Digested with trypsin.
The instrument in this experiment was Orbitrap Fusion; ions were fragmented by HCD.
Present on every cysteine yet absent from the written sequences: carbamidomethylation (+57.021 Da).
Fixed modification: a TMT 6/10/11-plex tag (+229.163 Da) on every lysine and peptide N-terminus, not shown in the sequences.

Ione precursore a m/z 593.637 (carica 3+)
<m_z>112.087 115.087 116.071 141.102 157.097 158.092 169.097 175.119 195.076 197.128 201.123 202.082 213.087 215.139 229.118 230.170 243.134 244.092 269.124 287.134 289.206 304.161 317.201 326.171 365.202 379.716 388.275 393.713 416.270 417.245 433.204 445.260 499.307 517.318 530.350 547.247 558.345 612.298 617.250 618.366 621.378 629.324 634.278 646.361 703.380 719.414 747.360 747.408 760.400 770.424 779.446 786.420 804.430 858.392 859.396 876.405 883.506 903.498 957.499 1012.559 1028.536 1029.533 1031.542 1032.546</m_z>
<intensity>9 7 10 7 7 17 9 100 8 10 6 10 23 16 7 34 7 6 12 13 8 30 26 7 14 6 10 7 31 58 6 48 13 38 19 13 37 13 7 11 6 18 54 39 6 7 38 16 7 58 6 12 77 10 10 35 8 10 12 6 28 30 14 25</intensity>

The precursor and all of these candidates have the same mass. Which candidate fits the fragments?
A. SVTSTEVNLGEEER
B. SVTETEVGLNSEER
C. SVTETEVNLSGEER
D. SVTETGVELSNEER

The answer is D, SVTETGVELSNEER. The matched b and y ions number 6 for A, 11 for B, 8 for C and 15 for D.

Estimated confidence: 99%
Ion assignments: 112.087 -> immonium R-NH3 | 157.097 -> int. GV | 158.092 -> y1-NH3 | 175.119 -> y1 | 201.123 -> int. VT | 202.082 -> int. SN | 215.139 -> int. EL-CO | 229.118 -> int. VE | 230.170 -> intact tag | 243.134 -> int. EL | 244.092 -> int. NE | 287.134 -> y2-NH3 | 289.206 -> a1 | 304.161 -> y2 | 317.201 -> b1 | 388.275 -> a2 | 416.270 -> b2 | 433.204 -> y3 | 499.307 -> b3-H2O | 517.318 -> b3 | 547.247 -> y4 | 617.250 -> y5-NH3 | 618.366 -> a4 | 634.278 -> y5 | 646.361 -> b4 | 719.414 -> a5 | 747.360 -> y6 | 747.408 -> b5 | 786.420 -> b6-H2O | 804.430 -> b6 | 858.392 -> y7-H2O | 859.396 -> y7-H2O isotope | 876.405 -> y7 | 903.498 -> b7 | 1032.546 -> b8